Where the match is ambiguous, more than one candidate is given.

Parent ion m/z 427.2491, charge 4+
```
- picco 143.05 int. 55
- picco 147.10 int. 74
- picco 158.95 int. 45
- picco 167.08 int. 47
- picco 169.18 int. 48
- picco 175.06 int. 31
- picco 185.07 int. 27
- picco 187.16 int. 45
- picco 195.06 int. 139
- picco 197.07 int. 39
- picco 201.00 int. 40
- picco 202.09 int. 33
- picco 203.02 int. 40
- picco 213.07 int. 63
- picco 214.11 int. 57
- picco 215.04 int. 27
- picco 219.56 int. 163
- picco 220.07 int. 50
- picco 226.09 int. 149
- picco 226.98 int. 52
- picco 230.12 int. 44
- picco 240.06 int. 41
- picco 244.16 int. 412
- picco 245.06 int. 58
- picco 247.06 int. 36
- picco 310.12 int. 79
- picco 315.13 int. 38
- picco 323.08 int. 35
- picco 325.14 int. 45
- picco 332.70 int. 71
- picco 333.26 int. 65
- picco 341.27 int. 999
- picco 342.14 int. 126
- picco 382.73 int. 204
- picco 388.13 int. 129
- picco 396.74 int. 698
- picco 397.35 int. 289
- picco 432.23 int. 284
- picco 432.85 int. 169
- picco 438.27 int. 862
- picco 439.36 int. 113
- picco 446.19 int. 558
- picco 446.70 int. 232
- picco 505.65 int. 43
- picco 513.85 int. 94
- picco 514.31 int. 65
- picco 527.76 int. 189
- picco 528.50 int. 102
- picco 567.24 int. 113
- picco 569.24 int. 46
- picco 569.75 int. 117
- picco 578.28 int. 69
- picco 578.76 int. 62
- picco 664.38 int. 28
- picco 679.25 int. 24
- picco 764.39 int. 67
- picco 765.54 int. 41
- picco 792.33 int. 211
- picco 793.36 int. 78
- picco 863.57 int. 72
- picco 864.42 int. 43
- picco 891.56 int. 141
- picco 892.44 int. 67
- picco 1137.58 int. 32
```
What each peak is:
- y3, 341.27
- y4, 438.27
- b7++, 396.74
- b8++, 446.19
- y2, 244.16
- b7, 792.33
- b9++, 527.76
- y4++, 219.56
- y2-H2O, 226.09
- b8, 891.56
- b7-H2O++ or b7-NH3++, 388.13
- b5, 567.24
- y4 isotope, 439.36
- b7 isotope, 793.36
- y1, 147.10
- b6++, 332.70
- b10++, 578.28
- b8 isotope, 892.44
- b2-NH3, 197.07
- b10-H2O, 1137.58
- b6, 664.38
Top hit: GRPK(+57.02)APQVYTIPPPK (prob. 0.45); else (+57.02)-GRPKAPQVYTIPPPK (prob. 0.05)
The fragments leave the site open.
Observed mass: 1704.967 Da

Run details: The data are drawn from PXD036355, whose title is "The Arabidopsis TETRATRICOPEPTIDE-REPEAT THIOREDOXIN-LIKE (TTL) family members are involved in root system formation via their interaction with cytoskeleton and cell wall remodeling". Sample species: Arabidopsis thaliana. Two-week-old seedlings expressing TTL3-GFP or free GFP; anti-GFP microbead immunoprecipitation, SDC elution, reduction/alkylation, SP3 digestion, C18 stage-tip desalting; 50 cm PepMap C18 nanoLC on Orbitrap Fusion with CID and HCD ion-trap MS/MS. Sample conditions: material: seedlings (2-week-old); extract: anti-GFP immunoprecipitate. Proteins were digested with trypsin. Instrument: Orbitrap Fusion. Fragment tolerance: 0.5 m/z.